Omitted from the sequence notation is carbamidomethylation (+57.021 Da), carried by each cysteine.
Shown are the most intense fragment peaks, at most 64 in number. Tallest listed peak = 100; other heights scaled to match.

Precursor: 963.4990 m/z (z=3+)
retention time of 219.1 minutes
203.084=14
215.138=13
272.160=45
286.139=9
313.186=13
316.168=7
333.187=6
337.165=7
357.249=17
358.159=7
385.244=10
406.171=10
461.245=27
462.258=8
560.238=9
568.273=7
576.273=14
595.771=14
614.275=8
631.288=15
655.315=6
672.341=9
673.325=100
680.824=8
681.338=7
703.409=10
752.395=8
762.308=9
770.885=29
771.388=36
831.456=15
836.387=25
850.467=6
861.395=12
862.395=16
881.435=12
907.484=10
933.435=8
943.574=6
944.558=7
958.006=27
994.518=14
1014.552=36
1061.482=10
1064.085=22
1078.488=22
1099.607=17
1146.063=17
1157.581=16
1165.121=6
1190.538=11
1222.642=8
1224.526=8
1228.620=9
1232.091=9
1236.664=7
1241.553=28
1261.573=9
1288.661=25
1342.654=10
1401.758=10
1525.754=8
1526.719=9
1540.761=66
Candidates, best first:
1) AMLEDMAVLTNGQLITEDAGLKLENAK (prob. 99%)
Theoretical neutral mass: 2887.4671 Da; Error: +2.8 ppm; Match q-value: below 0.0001
Fragment matches:
203.084 b2
316.168 b3
358.159 int LED
385.244 int AVLT
560.238 b5
762.308 b7
850.467 y16(2+)
861.395 b8
907.484 y17(2+)
958.006 y18(2+)
1014.552 y19(2+)
1064.085 y20(2+)
1099.607 y21(2+)
1165.121 y22(2+)
1222.642 y23(2+)
1288.661 y12
1401.758 y13

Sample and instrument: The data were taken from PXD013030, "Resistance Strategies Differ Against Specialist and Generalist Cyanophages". Conditions of this sample: organism: Synechococcus; treatment: cyanophage infection. The digestion used trypsin. Measured on Q Exactive (HCD).